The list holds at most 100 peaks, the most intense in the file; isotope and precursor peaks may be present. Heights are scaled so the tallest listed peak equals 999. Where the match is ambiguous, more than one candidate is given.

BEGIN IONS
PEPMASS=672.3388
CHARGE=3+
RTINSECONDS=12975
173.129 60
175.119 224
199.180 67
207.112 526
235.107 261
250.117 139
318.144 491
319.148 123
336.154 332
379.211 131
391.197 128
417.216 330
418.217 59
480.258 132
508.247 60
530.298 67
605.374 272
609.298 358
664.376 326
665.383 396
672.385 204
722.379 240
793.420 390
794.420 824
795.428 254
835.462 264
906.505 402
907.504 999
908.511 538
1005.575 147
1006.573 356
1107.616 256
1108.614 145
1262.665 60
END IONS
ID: NYLAYQPC[Carbamidomethyl]GILLTGFER
ID confidence: very strong
Monoisotopic mass: 2013.9982 Da | Intensity explained: 17% | Cleavages seen: 8 of 16 | Protein: Transcriptional regulator, LacI family (PP_3415, Q88HE5) | Protein positions: 120-136 | Neutral mass: 2013.995 Da
Interpreted peaks: 609.298 y(5), 835.462 y(7), 722.379 y(6), 175.119 y(1), 1005.575 y(9), 250.117 a(2), 391.197 b(3), 1262.665 y(11), 508.247 y(4)

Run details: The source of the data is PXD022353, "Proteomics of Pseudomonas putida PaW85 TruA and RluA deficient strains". The biological source of the sample is Pseudomonas putida KT2440. Recorded for this sample: strain: PaW85 (KT2440 isogenic); material: whole cells; genotype: wild type; medium: M9 glucose + casamino acids; time: mid-log phase. The proteins underwent trypsin digestion. Data acquired on LTQ Orbitrap XL.